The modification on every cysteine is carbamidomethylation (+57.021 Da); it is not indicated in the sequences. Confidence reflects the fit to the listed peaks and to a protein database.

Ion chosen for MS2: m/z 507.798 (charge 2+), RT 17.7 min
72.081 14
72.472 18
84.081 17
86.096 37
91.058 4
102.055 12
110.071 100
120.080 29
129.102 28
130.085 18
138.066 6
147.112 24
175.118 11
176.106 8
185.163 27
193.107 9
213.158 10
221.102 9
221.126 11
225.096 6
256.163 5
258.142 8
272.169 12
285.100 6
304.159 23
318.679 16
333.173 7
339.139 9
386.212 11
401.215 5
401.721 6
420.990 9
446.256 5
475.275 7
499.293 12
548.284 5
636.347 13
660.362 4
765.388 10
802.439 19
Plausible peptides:
- VIAALKDER, probability 98%
Molecular formula: C44H79N13O14
Monoisotopic mass: 1013.5869 Da
Matched intensity: 31%
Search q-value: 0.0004
Species: Nitrospira moscoviensis
Residues the ladder does not order: V1-I2, L5-D7
Peak assignments: 86.096 = L/I immonium, 185.163 = a2, 304.159 = y2, 802.439 = y7, 84.081 = K-NH3 immonium, 72.081 = V immonium, 102.055 = E immonium, 175.118 = y1, 213.158 = b2, 401.721 = y7++, 256.163 = int. IAA, 660.362 = y5

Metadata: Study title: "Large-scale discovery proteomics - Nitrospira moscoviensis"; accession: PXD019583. The sample is from Nitrospira moscoviensis. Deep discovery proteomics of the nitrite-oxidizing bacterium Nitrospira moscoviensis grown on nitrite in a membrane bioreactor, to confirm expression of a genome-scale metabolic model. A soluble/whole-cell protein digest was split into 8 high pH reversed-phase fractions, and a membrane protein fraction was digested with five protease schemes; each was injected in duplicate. Sample conditions: run type: fraction series; strain: M-1; genome: NZ_CP011801.1; material: cells; medium: NOB mineral salts medium with nitrite; setting: membrane bioreactor, steady state; extract: soluble protein fraction, high pH reversed-phase fractionated; fraction: high pH fraction 4. The digestion used trypsin. The instrument in this experiment was Q Exactive.